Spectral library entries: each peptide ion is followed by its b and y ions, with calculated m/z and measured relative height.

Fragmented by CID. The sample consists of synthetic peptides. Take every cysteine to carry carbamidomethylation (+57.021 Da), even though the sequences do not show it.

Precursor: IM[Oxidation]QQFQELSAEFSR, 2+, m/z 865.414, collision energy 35
- 261.127 | 62 b2
- 262.151 | 56 y2
- 389.185 | 67 b3
- 405.211 | 14 y7++
- 409.219 | 333 y3
- 517.244 | 132 b4
- 533.762 | 8 y9++
- 538.262 | 459 y4
- 607.296 | 7 y10++
- 609.299 | 451 y5
- 664.312 | 189 b5
- 671.325 | 2 y11++
- 696.331 | 1000 y6
- 735.355 | 216 y12++
- 792.371 | 178 b6
- 808.872 | 101 y13++
- 809.415 | 533 y7
- 921.413 | 204 b7
- 938.458 | 481 y8
- 1034.498 | 390 b8
- 1066.516 | 449 y9
- 1121.530 | 128 b9
- 1192.567 | 154 b10
- 1213.585 | 479 y10
- 1321.609 | 218 b11
- 1341.643 | 218 y11
- 1468.678 | 92 b12
- 1469.702 | 460 y12
- 1555.710 | 29 b13
- 1616.737 | 1 y13

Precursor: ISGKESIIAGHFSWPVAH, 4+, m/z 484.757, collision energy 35
- 156.077 | 60 y1
- 201.123 | 113 b2
- 212.121 | 181 y4++
- 227.114 | 48 y2
- 258.145 | 9 b3
- 301.661 | 14 b6++
- 305.161 | 18 y5++
- 326.182 | 66 y3
- 327.496 | 14 y8+++
- 348.677 | 6 y6++
- 358.203 | 212 b7++
- 370.182 | 35 y10+++
- 386.240 | 38 b4
- 407.877 | 803 y11+++
- 414.745 | 219 b8++
- 422.211 | 57 y7++
- 423.235 | 473 y4
- 443.238 | 62 b13+++
- 445.572 | 14 y12+++
- 450.263 | 112 b9++
- 478.774 | 35 b10++
- 490.741 | 48 y8++
- 505.265 | 228 b14+++
- 515.282 | 32 b5
- 517.597 | 2 y14+++
- 519.251 | 235 y9++
- 537.616 | 35 b15+++
- 547.304 | 80 b11++
- 554.770 | 768 y10++
- 560.295 | 10 y15+++
- 570.638 | 10 b16+++
- 579.302 | 989 y16+++
- 594.318 | 26 b17+++
- 602.314 | 351 b6
- 608.313 | 1000 y17+++
- 611.312 | 762 y11++
- 620.838 | 34 b12++
- 664.354 | 237 b13++
- 696.346 | 50 y6
- 711.370 | 18 y13++
- 715.398 | 542 b7
- 757.394 | 303 b14++
- 828.483 | 31 b8
- 843.415 | 35 y7
- 855.454 | 17 b16++
- 899.520 | 1 b9
- 956.541 | 5 b10
- 980.474 | 2 y8
- 1037.495 | 3 y9

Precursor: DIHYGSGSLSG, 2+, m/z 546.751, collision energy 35
- 163.071 | 95 y2
- 229.118 | 14 b2
- 276.155 | 41 y3
- 337.151 | 8 b6++
- 363.187 | 18 y4
- 365.661 | 8 b7++
- 366.177 | 45 b3
- 409.177 | 28 b8++
- 420.209 | 35 y5
- 465.719 | 196 b9++
- 489.238 | 72 y10++
- 507.241 | 71 y6
- 509.235 | 1000 b10++
- 529.241 | 314 b4
- 564.262 | 39 y7
- 586.262 | 39 b5
- 673.294 | 51 b6
- 727.326 | 22 y8
- 730.315 | 41 b7
- 817.348 | 113 b8
- 864.385 | 17 y9
- 930.432 | 524 b9
- 1017.464 | 3 b10

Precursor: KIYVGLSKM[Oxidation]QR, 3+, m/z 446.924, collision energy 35
- 152.092 | 2 y2++
- 175.119 | 45 y1
- 203.128 | 1 b3++
- 242.186 | 20 b2
- 281.173 | 7 b5++
- 289.658 | 22 y4++
- 303.178 | 27 y2
- 333.174 | 73 y5++
- 381.231 | 8 b7++
- 389.716 | 27 y6++
- 405.250 | 21 b3
- 418.226 | 117 y7++
- 450.213 | 21 y3
- 467.761 | 94 y8++
- 504.318 | 34 b4
- 518.797 | 14 b9++
- 549.292 | 1000 y9++
- 561.340 | 25 b5
- 578.308 | 37 y4
- 582.826 | 18 b10++
- 605.834 | 722 y10++
- 665.340 | 42 y5
- 674.424 | 23 b6
- 761.456 | 13 b7
- 778.424 | 4 y6
- 835.445 | 13 y7
- 889.551 | 3 b8
- 934.514 | 6 y8
- 1036.586 | 2 b9

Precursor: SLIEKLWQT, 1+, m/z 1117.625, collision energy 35
- 314.207 | 4 b3
- 434.203 | 6 y3
- 443.250 | 107 b4
- 547.287 | 4 y4
- 571.345 | 168 b5
- 675.382 | 111 y5
- 684.429 | 836 b6
- 804.425 | 114 y6
- 870.508 | 982 b7
- 917.509 | 70 y7
- 998.567 | 1000 b8
- 1030.593 | 4 y8